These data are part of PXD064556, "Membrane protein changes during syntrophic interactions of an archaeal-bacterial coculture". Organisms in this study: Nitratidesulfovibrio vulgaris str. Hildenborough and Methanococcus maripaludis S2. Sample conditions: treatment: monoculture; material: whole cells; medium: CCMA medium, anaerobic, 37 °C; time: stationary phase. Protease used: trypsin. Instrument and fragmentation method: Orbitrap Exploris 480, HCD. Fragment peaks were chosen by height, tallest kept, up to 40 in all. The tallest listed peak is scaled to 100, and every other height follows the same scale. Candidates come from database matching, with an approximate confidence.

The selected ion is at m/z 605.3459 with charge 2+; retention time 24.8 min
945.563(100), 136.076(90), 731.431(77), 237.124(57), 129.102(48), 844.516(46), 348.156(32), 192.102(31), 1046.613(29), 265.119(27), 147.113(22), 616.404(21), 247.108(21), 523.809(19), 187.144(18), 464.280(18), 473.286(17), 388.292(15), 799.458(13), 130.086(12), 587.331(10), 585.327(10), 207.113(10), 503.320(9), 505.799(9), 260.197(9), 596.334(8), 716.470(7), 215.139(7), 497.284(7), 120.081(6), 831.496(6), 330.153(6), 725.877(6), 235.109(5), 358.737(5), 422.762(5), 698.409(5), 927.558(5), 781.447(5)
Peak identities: y1 at 147.113 | y2 at 260.197 | y3 at 388.292 | y4 at 503.320 | y5 at 616.404 | y6 at 731.431 | y7 at 844.516 | y7++ at 422.762 | y8 at 945.563 | y8++ at 473.286 | y9 at 1046.613 | y9++ at 523.809 | b2 at 265.119 | y1-H2O at 129.102 | y1-NH3 at 130.086 | y8-H2O at 927.558 | y8-H2O++ at 464.280 | b2-H2O at 247.108 | b3-H2O at 348.156 | a2 at 237.124 | precursor-H2O++ at 596.334 | internal-TI-CO at 187.144 | internal-TI at 215.139 | immonium Y at 136.076
Proposed sequence: YTTIDLDKLK (prob. 0.99)
Mods: none | Formula: C55H92N12O18 | Monoisotopic mass: 1208.6653 Da | Precursor error: +9.9 ppm | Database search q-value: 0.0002 | Precursor neutral mass: 1208.677 Da